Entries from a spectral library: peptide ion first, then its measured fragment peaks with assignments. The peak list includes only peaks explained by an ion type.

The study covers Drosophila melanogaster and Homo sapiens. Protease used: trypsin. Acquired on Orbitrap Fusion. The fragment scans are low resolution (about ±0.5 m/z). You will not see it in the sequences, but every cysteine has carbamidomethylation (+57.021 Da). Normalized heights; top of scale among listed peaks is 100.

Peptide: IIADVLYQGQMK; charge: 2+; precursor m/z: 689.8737
136.1	8	immonium Y
147.1	8	y1
199.2	100	a2
227.2	49	b2
278.1	5	y2
298.2	8	b3
388.2	5	y3-H2O
413.2	15	b4
463.2	26	y4
464.2	6	y4 iso1
484.3	8	a5
512.3	12	b5
573.2	5	y5-H2O
574.2	10	y5-NH3
591.2	18	y5
754.3	43	y6
755.3	10	y6 iso1
867.3	41	y7
868.3	16	y7 iso1
966.4	16	y8
967.4	7	y8 iso1
1081.4	20	y9
1082.4	11	y9 iso1
1135.4	4	y10-NH3
1152.4	69	y10
1153.5	32	y10 iso1
Reliability: 99%